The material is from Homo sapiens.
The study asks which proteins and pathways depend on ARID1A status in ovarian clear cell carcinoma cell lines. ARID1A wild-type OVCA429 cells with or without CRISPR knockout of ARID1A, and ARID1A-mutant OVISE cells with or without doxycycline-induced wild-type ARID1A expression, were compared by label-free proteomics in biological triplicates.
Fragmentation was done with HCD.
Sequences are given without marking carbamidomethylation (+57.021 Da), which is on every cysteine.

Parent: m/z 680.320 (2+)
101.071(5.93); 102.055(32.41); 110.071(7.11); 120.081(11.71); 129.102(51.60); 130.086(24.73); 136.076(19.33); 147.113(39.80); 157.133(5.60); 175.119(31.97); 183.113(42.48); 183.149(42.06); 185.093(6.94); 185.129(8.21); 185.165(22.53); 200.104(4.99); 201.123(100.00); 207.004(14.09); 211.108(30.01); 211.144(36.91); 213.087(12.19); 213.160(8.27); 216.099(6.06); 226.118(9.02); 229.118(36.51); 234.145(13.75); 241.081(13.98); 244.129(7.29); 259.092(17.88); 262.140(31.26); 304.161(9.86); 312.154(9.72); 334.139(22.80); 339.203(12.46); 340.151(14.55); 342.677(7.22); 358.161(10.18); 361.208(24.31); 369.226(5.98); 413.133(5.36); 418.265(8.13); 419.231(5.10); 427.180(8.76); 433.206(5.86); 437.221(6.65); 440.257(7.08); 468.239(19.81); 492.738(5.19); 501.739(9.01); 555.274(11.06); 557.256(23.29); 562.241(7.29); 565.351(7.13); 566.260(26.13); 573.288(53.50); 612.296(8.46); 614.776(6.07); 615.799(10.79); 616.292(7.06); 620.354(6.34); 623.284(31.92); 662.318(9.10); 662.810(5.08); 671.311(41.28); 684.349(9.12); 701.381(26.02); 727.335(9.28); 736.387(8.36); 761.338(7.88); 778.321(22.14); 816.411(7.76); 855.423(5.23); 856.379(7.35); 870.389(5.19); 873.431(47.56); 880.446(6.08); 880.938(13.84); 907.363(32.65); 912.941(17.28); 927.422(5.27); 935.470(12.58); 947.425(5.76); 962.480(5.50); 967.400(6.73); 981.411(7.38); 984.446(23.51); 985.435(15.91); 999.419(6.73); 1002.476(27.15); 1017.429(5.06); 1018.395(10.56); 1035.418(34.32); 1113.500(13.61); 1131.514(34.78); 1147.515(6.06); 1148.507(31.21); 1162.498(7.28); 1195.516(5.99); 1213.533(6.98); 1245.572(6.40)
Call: EVEEGDKPDVDK (confidence 99%)
PTMs: none | Elemental formula: C56H90N14O25 | Calculated monoisotopic mass: 1358.6202 Da | Bond coverage: 10 of 11 | Organism: Homo sapiens | Order taken from the database: P8-D9
Assignments: 147.113 -> y1, 262.140 -> y2, 361.208 -> y3, 573.288 -> y5, 701.381 -> y6, 816.411 -> y7, 873.431 -> y8, 437.221 -> y8^2, 1002.476 -> y9, 501.739 -> y9^2, 1131.514 -> y10, 566.260 -> y10^2, 615.799 -> y11^2, 229.118 -> b2, 358.161 -> b3, 999.419 -> b9, 1213.533 -> b11, 129.102 -> y1-H2O, 130.086 -> y1-NH3, 244.129 -> y2-H2O, 555.274 -> y5-H2O, 684.349 -> y6-NH3, 342.677 -> y6-NH3^2, 855.423 -> y8-H2O, 985.435 -> y9-NH3, 492.738 -> y9-H2O^2, 1113.500 -> y10-H2O, 557.256 -> y10-H2O^2, 211.108 -> b2-H2O, 340.151 -> b3-H2O, 981.411 -> b9-H2O, 1195.516 -> b11-H2O, 102.055 -> a1, 201.123 -> a2, 671.311 -> parent-H2O^2, 185.093 -> internal-PD-CO, 213.087 -> internal-PD, 241.081 -> internal-EE-H2O, 259.092 -> internal-EE, 312.154 -> internal-PDV, 427.180 -> internal-PDVD